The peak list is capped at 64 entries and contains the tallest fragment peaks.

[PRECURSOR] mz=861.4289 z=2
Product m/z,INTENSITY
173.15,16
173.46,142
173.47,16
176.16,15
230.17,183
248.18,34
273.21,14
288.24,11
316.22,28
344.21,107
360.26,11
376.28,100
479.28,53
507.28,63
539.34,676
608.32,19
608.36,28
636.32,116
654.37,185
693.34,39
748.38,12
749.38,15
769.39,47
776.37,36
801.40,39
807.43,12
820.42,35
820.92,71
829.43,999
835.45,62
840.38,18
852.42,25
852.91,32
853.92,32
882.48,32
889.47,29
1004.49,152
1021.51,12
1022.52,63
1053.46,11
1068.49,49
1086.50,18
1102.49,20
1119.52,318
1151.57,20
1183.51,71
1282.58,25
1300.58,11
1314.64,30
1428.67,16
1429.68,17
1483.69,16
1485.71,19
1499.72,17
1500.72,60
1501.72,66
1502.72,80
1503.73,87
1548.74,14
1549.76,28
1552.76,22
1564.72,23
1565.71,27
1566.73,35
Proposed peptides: {"[TMT6plex]-NYEGM[Oxidation]IDN[Deamidated]YK[TMT6plex]": "very strong, 99%"}
Precursor mass error: +2.8 ppm
Explained intensity: 73%
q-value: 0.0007
Taxon: Homo sapiens
Interpreted peaks: y1 (376.28), y2 (539.34), y3 (654.37), y4 (769.39), y5 (882.48), b1 (344.21), b2 (507.28), b3 (636.32), b4 (693.34), b5 (840.38), b7 (1068.49), b8 (1183.51), y9-CH4SO (1314.64), b5-CH4SO (776.37), b6-CH4SO (889.47), b7-CH4SO (1004.49), b8-CH4SO (1119.52), b9-CH4SO (1282.58), a1 (316.22), a2 (479.28), a3 (608.32), precursor-CH4SO^2 (829.43), precursor-H2O^2 (852.42), precursor-NH3^2 (852.91), intact tag (230.17)

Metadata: Source organism: Homo sapiens. Sample conditions: material: sperm from semen; clinical group: normal. Proteins were subjected to digestion with trypsin. Acquisition details: instrument Orbitrap Fusion, fragmentation HCD.